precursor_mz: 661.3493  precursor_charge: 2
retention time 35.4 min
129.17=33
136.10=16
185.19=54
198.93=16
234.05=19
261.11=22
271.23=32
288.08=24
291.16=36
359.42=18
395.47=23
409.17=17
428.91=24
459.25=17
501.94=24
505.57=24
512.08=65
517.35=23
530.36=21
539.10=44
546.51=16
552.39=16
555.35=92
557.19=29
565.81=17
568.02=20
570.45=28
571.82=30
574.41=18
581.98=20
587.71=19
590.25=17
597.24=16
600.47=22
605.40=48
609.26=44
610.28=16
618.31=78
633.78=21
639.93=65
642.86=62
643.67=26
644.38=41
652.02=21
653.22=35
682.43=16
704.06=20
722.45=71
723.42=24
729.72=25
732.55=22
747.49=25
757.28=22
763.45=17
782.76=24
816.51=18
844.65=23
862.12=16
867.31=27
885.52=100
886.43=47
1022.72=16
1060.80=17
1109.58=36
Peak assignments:
234.05: y2
291.16: y3
552.39: y6
609.26: y7
722.45: y8
885.52: y9
512.08: y10++
1109.58: y11
555.35: y11++
600.47: b5
129.17: y1-H2O
185.19: a2
653.22: parent-NH3++
136.10: imm. Y
610.28: y7 M+1
723.42: y8 M+1
886.43: y9 M+1
Assignment: LVSHYIGGGFGSK (prob. 0.99)
Mods: none | Elemental formula: C61H92N16O17 | Cleavages seen: 8 of 12 | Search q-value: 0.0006 | Observed mass: 1320.684 Da | Order not shown by the fragments: L1-V2, G8-F10, S12-K13

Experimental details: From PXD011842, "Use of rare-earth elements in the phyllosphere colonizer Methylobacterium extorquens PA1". The sample is from Methylorubrum extorquens PA1. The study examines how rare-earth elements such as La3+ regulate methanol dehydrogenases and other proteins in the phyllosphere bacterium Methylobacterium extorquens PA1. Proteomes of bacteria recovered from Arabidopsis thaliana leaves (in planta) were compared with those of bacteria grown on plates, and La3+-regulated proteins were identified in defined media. Sample conditions: strain: PA1; material: bacterial cells. The proteins had been digested by trypsin. Mass spectrometer: Orbitrap Fusion. Fragmentation method: HCD. Fragment masses are of low resolution, good to about 0.5 m/z.